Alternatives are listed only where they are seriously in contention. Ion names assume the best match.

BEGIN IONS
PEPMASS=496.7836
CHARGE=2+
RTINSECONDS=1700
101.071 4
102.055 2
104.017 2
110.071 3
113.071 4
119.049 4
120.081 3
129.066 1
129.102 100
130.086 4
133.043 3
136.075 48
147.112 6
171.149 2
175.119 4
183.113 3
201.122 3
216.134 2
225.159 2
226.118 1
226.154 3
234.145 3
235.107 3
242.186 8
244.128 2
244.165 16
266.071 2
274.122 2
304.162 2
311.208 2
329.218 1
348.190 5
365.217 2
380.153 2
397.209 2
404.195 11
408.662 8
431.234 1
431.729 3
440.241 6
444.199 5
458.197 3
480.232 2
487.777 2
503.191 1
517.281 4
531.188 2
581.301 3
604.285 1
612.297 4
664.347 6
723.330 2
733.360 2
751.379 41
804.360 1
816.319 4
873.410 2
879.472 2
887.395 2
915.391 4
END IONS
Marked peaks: 147.112 is y1, 244.165 is y2, 404.195 is y3, 517.281 is y4, 664.347 is y5, 751.379 is y6, 879.472 is y7, 440.241 is y7^2, 242.186 is b2, 329.218 is b3, 129.102 is y1-H2O, 130.086 is y1-NH3, 226.154 is y2-H2O, 431.234 is y7-H2O^2, 431.729 is y7-NH3^2, 225.159 is b2-NH3, 311.208 is b3-H2O, 487.777 is precursor-H2O^2, 348.190 is int SFI, 120.081 is immonium F, 133.043 is immonium C(cam)
Top candidate: LKSFIC[Carbamidomethyl]PK
Confidence: almost certain, 99%
Modifications: carbamidomethylation on C6; Theoretical neutral mass: 991.5525 Da; Bonds covered: 7 of 7; Protein: Fibrous sheath-interacting protein 2 (FSIP2, Q5CZC0); Protein positions: 1271-1278; Organism: Homo sapiens; Precursor neutral mass: 991.553 Da

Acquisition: Sample origin: Homo sapiens. Conditions of this sample: material: ejaculated spermatozoa. The protease here was trypsin. Fragmentation mode: HCD.